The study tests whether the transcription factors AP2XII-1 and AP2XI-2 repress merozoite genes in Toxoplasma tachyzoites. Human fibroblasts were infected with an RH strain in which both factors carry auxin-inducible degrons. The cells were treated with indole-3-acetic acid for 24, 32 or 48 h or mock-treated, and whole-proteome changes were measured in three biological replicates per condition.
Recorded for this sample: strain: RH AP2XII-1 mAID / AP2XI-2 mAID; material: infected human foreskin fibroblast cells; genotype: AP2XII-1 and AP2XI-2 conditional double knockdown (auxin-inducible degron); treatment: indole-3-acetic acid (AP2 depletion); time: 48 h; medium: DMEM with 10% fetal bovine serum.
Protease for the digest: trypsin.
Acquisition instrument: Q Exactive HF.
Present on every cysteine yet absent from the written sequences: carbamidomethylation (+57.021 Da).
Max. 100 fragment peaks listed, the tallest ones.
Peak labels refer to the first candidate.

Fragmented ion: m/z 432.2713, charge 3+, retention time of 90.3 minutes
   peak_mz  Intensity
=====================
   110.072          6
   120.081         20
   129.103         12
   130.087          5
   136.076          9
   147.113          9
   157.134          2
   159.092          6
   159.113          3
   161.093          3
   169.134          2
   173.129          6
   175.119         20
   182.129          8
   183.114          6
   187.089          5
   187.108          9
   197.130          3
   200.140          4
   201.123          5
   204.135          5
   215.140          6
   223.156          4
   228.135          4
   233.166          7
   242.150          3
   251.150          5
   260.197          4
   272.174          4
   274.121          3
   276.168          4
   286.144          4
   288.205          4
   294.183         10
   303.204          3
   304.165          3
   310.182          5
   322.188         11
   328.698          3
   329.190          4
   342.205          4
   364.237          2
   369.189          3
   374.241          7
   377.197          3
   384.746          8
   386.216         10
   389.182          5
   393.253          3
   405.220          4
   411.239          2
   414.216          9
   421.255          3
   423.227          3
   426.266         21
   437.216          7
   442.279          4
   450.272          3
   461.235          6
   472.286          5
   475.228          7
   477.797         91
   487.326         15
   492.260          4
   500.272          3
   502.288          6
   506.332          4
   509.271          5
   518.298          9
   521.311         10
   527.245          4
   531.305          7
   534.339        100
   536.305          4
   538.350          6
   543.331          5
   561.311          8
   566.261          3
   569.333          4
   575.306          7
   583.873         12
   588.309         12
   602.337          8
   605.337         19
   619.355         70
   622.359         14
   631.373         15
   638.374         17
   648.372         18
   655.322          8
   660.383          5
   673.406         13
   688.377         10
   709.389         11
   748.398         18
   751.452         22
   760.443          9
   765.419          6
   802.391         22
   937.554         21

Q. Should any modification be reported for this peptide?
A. Negative.

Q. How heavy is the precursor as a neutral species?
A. A neutral mass of 1293.792 Da follows from (m/z − 1.00728) × 3.

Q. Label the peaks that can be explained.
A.
  175.119 y1
  386.216 y3
  384.746 y6^2
  477.797 y8^2
  534.339 y9^2
  583.873 y10^2
  228.135 b2
  369.189 y3-NH3
  638.374 y5-NH3
  937.554 y8-NH3
  200.140 a2
  426.266 prec-H2O^3

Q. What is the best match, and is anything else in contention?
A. QVISVLLRPNR 99%